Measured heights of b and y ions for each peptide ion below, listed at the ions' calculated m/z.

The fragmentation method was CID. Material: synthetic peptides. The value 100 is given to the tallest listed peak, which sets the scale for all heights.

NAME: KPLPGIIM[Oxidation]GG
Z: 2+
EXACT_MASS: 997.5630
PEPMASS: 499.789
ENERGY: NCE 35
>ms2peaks
m=226.15 h=21 "b2"
m=280.10 h=33 "y3"
m=303.70 h=4 "b6²⁺"
m=339.24 h=74 "b3"
m=360.24 h=2 "b7²⁺"
m=393.18 h=31 "y4"
m=433.76 h=78 "b8²⁺"
m=436.29 h=4 "b4"
m=462.27 h=33 "b9²⁺"
m=493.31 h=10 "b5"
m=563.29 h=3 "y6"
m=606.40 h=42 "b6"
m=660.34 h=100 "y7"
m=719.48 h=60 "b7"
m=773.42 h=35 "y8"
m=866.52 h=26 "b8"

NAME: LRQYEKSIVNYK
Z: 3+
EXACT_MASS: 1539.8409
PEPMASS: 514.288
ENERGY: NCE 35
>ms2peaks
m=147.11 h=3 "y1"
m=199.63 h=2 "b3²⁺"
m=262.15 h=2 "y4²⁺"
m=270.19 h=8 "b2"
m=310.18 h=12 "y2"
m=345.68 h=3 "b5²⁺"
m=362.21 h=5 "y6²⁺"
m=398.25 h=12 "b3"
m=409.73 h=15 "b6²⁺"
m=424.22 h=13 "y3"
m=426.25 h=20 "y7²⁺"
m=453.25 h=28 "b7²⁺"
m=490.77 h=30 "y8²⁺"
m=523.29 h=35 "y4"
m=559.32 h=12 "b9²⁺"
m=561.31 h=23 "b4"
m=572.31 h=12 "y9²⁺"
m=616.34 h=13 "b10²⁺"
m=636.37 h=42 "y5"
m=690.36 h=100 "b5"
m=697.88 h=40 "b11²⁺"
m=714.39 h=13 "y11²⁺"
m=723.40 h=82 "y6"
m=818.45 h=27 "b6"
m=851.50 h=7 "y7"

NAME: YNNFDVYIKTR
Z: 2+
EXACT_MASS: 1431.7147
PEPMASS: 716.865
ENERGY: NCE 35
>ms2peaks
m=276.17 h=17 "y2"
m=278.11 h=24 "b2"
m=340.71 h=1 "y5²⁺"
m=390.24 h=2 "y6²⁺"
m=392.16 h=14 "b3"
m=404.26 h=34 "y3"
m=447.76 h=5 "y7²⁺"
m=517.35 h=31 "y4"
m=521.29 h=9 "y8²⁺"
m=539.22 h=12 "b4"
m=578.31 h=61 "y9²⁺"
m=629.81 h=5 "b10²⁺"
m=635.33 h=40 "y10²⁺"
m=654.25 h=23 "b5"
m=680.41 h=92 "y5"
m=753.32 h=7 "b6"
m=779.48 h=62 "y6"
m=894.50 h=100 "y7"
m=916.38 h=7 "b7"
m=1029.47 h=8 "b8"
m=1041.57 h=40 "y8"
m=1155.62 h=25 "y9"
m=1157.56 h=3 "b9"
m=1258.61 h=8 "b10"
m=1269.66 h=2 "y10"

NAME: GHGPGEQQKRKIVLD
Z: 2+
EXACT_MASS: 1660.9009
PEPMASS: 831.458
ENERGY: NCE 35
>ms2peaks
m=500.32 h=2 "y8²⁺"
m=535.23 h=6 "b6"
m=587.38 h=4 "y5"
m=602.32 h=7 "b11²⁺"
m=658.86 h=26 "b12²⁺"
m=663.28 h=2 "b7"
m=705.91 h=10 "y12²⁺"
m=708.40 h=63 "b13²⁺"
m=734.42 h=86 "y13²⁺"
m=743.48 h=10 "y6"
m=764.94 h=100 "b14²⁺"
m=791.34 h=5 "b8"
m=802.95 h=2 "y14²⁺"
m=871.57 h=4 "y7"
m=919.44 h=4 "b9"
m=999.63 h=2 "y8"
m=1075.54 h=5 "b10"
m=1127.69 h=5 "y9"
m=1203.63 h=2 "b11"
m=1256.73 h=1 "y10"
m=1410.81 h=4 "y12"
m=1467.83 h=5 "y13"

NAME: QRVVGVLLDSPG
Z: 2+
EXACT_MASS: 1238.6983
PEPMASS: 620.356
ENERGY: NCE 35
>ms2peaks
m=260.12 h=17 "y3"
m=285.17 h=3 "b2"
m=375.15 h=6 "y4"
m=376.74 h=2 "b7²⁺"
m=384.24 h=6 "b3"
m=433.28 h=3 "b8²⁺"
m=483.30 h=18 "b4"
m=488.24 h=13 "y5"
m=490.80 h=8 "b9²⁺"
m=534.31 h=35 "b10²⁺"
m=540.33 h=5 "b5"
m=556.33 h=2 "y11²⁺"
m=582.84 h=35 "b11²⁺"
m=601.32 h=56 "y6"
m=639.39 h=72 "b6"
m=700.39 h=2 "y7"
m=752.48 h=35 "b7"
m=757.41 h=11 "y8"
m=856.48 h=7 "y9"
m=865.56 h=38 "b8"
m=955.55 h=3 "y10"
m=980.59 h=39 "b9"
m=1067.62 h=100 "b10"

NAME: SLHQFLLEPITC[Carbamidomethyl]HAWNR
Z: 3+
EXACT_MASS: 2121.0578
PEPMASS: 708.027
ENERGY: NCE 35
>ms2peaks
m=338.18 h=19 "b3"
m=342.17 h=3 "y5²⁺"
m=420.24 h=3 "b7²⁺"
m=422.19 h=6 "y6²⁺"
m=466.24 h=19 "b4"
m=472.71 h=16 "y7²⁺"
m=475.24 h=12 "y3"
m=484.76 h=3 "b8²⁺"
m=529.25 h=3 "y8²⁺"
m=533.29 h=9 "b9²⁺"
m=546.28 h=16 "y4"
m=577.78 h=94 "y9²⁺"
m=589.83 h=9 "b10²⁺"
m=613.31 h=19 "b5"
m=640.36 h=12 "b11²⁺"
m=683.34 h=25 "y5"
m=698.84 h=100 "y11²⁺"
m=726.39 h=19 "b6"
m=755.39 h=47 "y12²⁺"
m=788.90 h=3 "b13²⁺"
m=824.42 h=12 "b14²⁺"
m=828.92 h=94 "y13²⁺"
m=839.48 h=19 "b7"
m=843.37 h=16 "y6"
m=892.95 h=75 "y14²⁺"
m=917.46 h=6 "b15²⁺"
m=944.42 h=31 "y7"
m=961.48 h=22 "y15²⁺"
m=968.52 h=41 "b8"
m=974.48 h=9 "b16²⁺"
m=1057.50 h=12 "y8"
m=1154.55 h=31 "y9"
m=1178.66 h=3 "b10"

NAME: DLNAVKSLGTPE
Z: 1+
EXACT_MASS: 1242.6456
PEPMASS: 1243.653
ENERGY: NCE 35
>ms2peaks
m=414.20 h=22 "b4"
m=513.27 h=33 "b5"
m=603.30 h=1 "y6"
m=641.36 h=6 "b6"
m=728.39 h=24 "b7"
m=731.39 h=25 "y7"
m=830.46 h=6 "y8"
m=841.48 h=34 "b8"
m=898.50 h=13 "b9"
m=901.50 h=5 "y9"
m=999.55 h=100 "b10"
m=1015.54 h=5 "y10"
m=1096.60 h=7 "b11"
m=1128.63 h=25 "y11"

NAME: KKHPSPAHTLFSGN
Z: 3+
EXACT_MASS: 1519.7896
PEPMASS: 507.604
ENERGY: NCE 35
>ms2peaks
m=190.08 h=4 "y2"
m=257.20 h=3 "b2"
m=277.11 h=5 "y3"
m=289.67 h=10 "b5²⁺"
m=394.26 h=6 "b3"
m=424.18 h=6 "y4"
m=442.25 h=4 "b8²⁺"
m=472.24 h=9 "y9²⁺"
m=492.77 h=5 "b9²⁺"
m=549.31 h=9 "b10²⁺"
m=564.28 h=17 "y11²⁺"
m=578.34 h=3 "b5"
m=622.85 h=21 "b11²⁺"
m=632.81 h=8 "y12²⁺"
m=638.31 h=1 "y6"
m=666.36 h=18 "b12²⁺"
m=694.88 h=100 "b13²⁺"
m=696.85 h=3 "y13²⁺"
m=943.46 h=6 "y9"

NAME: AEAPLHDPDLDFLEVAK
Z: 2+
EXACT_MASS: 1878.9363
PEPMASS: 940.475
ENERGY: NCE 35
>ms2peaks
m=317.22 h=2 "y3"
m=446.26 h=3 "y4"
m=482.26 h=2 "b5"
m=559.34 h=1 "y5"
m=587.77 h=2 "b11²⁺"
m=619.32 h=16 "b6"
m=661.31 h=2 "b12²⁺"
m=699.85 h=13 "y12²⁺"
m=706.41 h=17 "y6"
m=717.85 h=3 "b13²⁺"
m=734.35 h=34 "b7"
m=756.39 h=3 "y13²⁺"
m=782.37 h=10 "b14²⁺"
m=804.92 h=65 "y14²⁺"
m=821.44 h=3 "y7"
m=831.40 h=7 "b8"
m=840.44 h=100 "y15²⁺"
m=867.42 h=2 "b16²⁺"
m=904.96 h=2 "y16²⁺"
m=934.52 h=4 "y8"
m=946.43 h=2 "b9"
m=1049.55 h=2 "y9"
m=1059.51 h=2 "b10"
m=1146.60 h=61 "y10"
m=1174.54 h=12 "b11"
m=1261.63 h=30 "y11"
m=1321.61 h=4 "b12"
m=1398.69 h=12 "y12"
m=1434.69 h=5 "b13"
m=1511.77 h=2 "y13"
m=1563.73 h=5 "b14"
m=1608.83 h=1 "y14"
m=1662.80 h=7 "b15"
m=1733.84 h=4 "b16"